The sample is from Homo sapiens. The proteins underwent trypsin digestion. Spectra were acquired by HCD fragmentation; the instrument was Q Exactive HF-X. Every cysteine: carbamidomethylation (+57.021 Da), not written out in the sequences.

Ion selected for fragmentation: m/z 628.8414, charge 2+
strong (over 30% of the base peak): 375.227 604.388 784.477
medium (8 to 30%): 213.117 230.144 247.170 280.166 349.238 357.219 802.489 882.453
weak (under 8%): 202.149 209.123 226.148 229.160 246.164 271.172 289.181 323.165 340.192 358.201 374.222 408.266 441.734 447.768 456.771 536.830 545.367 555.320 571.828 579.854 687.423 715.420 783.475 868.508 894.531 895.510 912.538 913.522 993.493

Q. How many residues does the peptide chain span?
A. Residues: 10.

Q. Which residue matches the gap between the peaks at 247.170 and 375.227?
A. The observed gap, 128.057, agrees with the residue mass of glutamine (Q), 128.059.

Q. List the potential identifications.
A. NK[Label:2H(4)]QPT[Phospho]PVNIR[Label:13C(6)] [0.99]

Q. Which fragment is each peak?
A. 229.160 b2-H2O, 230.144 b2-NH3, 247.170 b2, 357.219 b3-H2O, 358.201 b3-NH3, 375.227 b3, 408.266 y3, 441.734 y7 2+, 456.771 y8-H3PO4 2+, 555.320 b5-H3PO4, 579.854 prec-H3PO4 2+, 604.388 y5, 687.423 y6-H3PO4, 784.477 y7-H3PO4, 882.453 y7, 912.538 y8-H3PO4, 993.493 y8-NH3

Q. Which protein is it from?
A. Chromatin target of PRMT1 protein (CHTOP, Q9Y3Y2), residues 29 to 38.

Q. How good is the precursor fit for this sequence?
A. Calc. m/z 628.8414, error -0.1 ppm.